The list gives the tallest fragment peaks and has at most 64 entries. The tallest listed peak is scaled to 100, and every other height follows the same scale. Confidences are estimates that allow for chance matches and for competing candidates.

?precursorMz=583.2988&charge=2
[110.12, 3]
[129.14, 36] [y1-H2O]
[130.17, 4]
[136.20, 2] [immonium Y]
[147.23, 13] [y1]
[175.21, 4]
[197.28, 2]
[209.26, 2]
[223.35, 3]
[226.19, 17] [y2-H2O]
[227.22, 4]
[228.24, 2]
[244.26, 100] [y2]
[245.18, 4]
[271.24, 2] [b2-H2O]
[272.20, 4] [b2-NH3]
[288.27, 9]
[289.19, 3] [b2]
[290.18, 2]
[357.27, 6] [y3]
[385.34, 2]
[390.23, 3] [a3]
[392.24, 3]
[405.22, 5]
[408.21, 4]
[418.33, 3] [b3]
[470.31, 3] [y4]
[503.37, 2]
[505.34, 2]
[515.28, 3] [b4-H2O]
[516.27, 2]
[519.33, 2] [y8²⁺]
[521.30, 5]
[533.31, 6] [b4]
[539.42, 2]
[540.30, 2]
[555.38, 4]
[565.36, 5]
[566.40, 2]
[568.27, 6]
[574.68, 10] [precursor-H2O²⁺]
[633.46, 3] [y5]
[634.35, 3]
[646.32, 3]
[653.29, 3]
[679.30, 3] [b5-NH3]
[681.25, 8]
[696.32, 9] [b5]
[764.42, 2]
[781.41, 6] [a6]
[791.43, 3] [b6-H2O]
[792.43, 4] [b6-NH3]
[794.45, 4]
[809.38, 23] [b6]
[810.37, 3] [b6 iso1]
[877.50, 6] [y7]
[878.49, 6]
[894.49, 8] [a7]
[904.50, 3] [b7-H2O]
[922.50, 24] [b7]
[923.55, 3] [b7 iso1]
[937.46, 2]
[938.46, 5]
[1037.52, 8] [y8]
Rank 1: KC(cam)EDYLIPK - 0.99
Molecular formula: C52H84N12O16S
Monoisotopic mass: 1164.5849 Da
Precursor error: -1.6 ppm
Cleavages seen: 8 of 8
Source protein: Uncharacterized protein (SPN3US_0213, G5DEV6)
Position in protein: 26-34
Organism: Salmonella phage
Neutral mass: 1164.583 Da

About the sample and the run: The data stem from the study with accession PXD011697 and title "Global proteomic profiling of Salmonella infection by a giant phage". The specimen is from Salmonella phage SPN3US. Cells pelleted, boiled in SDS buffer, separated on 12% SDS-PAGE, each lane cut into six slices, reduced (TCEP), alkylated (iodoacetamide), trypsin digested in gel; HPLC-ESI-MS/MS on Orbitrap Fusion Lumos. Experimental condition: material: cells; medium: M9CA medium with glucose. The sample was digested using trypsin. The mass spectrometer was Orbitrap Fusion Lumos. Fragment masses are of low resolution, good to about 0.5 m/z.